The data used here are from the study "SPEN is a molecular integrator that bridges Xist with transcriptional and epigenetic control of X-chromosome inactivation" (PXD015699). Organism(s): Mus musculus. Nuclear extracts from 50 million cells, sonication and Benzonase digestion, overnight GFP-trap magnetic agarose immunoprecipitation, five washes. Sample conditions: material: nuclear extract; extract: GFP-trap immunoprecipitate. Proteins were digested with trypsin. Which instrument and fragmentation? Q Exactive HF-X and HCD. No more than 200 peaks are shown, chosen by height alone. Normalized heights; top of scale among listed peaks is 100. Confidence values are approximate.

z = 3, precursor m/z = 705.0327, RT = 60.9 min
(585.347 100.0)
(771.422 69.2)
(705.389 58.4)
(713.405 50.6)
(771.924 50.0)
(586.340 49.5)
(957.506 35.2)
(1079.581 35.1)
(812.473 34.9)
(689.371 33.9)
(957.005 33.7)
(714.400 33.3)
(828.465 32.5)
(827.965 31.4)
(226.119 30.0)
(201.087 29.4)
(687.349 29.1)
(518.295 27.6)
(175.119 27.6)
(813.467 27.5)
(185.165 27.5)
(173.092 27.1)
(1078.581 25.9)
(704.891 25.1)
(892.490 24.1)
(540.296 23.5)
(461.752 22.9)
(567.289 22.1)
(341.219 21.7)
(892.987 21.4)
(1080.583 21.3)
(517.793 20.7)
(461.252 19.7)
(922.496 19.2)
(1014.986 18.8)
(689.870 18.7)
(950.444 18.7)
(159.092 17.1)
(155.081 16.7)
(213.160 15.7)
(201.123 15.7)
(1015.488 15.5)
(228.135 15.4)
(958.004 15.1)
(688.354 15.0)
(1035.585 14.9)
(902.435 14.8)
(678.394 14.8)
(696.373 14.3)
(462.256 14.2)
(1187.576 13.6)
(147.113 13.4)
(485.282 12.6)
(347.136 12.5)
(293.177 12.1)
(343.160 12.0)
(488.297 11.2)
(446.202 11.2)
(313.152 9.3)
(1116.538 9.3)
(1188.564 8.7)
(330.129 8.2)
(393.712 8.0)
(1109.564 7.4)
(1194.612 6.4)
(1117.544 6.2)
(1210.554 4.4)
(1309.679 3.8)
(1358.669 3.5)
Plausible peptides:
- AEEELGELEAKLNENLRR - 0.90
Formula: C88H149N27O33
Explained intensity: 27%
Cleavages seen: 6 of 17
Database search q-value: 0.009
Protein: Structural maintenance of chromosomes protein 3 (Smc3, Q9CW03)
Position in protein: 685-702
Species: Mus musculus
Neutral mass: 2112.076 Da
Order not shown by the fragments: A1-E2, G6-E7, L8-R17
Assigned peaks: a2 at 173.092; y1 at 175.119; b2 at 201.087; b3 at 330.129; y11 2+ at 678.394; y13 2+ at 771.422; y13 2+ isotope at 771.924; y14 2+ at 827.965; y14 2+ isotope at 828.465; y15 2+ at 892.490; y15 2+ isotope at 892.987; y16 2+ at 957.005; y16 2+ isotope at 957.506; y16 2+ 2nd isotope at 958.004